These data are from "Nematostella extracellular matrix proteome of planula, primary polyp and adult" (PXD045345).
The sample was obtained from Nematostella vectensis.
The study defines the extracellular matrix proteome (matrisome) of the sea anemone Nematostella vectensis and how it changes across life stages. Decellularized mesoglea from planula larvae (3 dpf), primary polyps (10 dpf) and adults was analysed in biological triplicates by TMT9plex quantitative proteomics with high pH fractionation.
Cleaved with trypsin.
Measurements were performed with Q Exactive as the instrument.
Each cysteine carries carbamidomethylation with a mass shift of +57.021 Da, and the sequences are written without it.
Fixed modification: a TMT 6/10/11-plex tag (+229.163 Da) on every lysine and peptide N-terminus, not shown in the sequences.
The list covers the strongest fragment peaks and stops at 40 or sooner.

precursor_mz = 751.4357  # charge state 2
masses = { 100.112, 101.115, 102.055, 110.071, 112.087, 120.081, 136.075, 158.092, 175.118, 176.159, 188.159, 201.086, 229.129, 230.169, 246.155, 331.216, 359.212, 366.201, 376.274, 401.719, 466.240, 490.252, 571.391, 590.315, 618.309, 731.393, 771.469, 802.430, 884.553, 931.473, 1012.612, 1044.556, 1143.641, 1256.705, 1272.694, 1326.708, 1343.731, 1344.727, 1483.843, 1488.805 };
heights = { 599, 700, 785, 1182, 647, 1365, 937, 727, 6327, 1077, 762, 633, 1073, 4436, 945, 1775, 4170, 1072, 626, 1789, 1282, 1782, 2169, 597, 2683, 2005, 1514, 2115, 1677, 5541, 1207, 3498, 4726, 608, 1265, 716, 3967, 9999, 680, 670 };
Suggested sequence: EMQLAELVIAR - secure
Modifications: only the fixed ones; Elemental formula: C63[13C]4H117N16[15N]O19S; Error: +2.1 ppm; Explained intensity: 58%; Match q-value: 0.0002; Source protein: Rab3 GTPase-activating protein catalytic subunit (NEMVEDRAFT_v1g80293, A7RGH8); Location: 808-818; Taxon: Nematostella vectensis
Fragment matches: 102.055 [imm(E)], 112.087 [imm(R-17)], 158.092 [y1-17], 175.118 [y1], 201.086 [internal-AE], 229.129 [y2-17], 230.169 [intact tag], 246.155 [y2], 331.216 [a1], 359.212 [b1], 490.252 [b2], 571.391 [y5], 590.315 [a3], 618.309 [b3], 731.393 [b4], 771.469 [y7], 802.430 [b5], 884.553 [y8], 931.473 [b6], 1012.612 [y9], 1044.556 [b7], 1256.705 [b9]